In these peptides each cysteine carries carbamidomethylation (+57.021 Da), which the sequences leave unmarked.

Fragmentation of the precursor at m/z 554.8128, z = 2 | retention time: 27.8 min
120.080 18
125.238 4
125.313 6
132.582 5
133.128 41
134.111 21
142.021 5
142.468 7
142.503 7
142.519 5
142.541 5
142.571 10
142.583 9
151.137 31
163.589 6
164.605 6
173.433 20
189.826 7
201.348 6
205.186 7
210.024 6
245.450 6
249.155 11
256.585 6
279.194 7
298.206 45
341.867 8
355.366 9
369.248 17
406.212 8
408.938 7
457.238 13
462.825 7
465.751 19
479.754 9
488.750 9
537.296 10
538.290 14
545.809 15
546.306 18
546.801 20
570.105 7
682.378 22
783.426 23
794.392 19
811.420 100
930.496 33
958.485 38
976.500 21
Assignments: y1 = 151.137; y2 = 298.206; y7 = 976.500; y7++ = 488.750; b5 = 682.378; b6 = 811.420; b6++ = 406.212; b7 = 958.485; b7++ = 479.754; y1-H2O = 133.128; y1-NH3 = 134.111; y4-H2O = 538.290; b6-NH3 = 794.392; a6 = 783.426; a7 = 930.496; prec-H2O++ = 545.809; prec-NH3++ = 546.306; F immonium = 120.080
Proposed peptides:
1. K[+4.0251]ER[+6.0201]EEEFK[+4.0251] (confidence 95%)
Chemical formula: C41[13C]6H67[2H]8N13O17
Calculated monoisotopic mass: 1107.6107 Da
Error: +0.3 ppm
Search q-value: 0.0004
Neutral mass: 1107.611 Da

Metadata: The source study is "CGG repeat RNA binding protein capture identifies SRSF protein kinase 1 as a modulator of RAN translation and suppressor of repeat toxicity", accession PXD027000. Sample organism: Homo sapiens. The sample: strain: HEK293T; material: cells; extract: FLAG pull-down of PP7-tagged RNA. Digestion protease: trypsin. Instrument and fragmentation method: Orbitrap Fusion, HCD.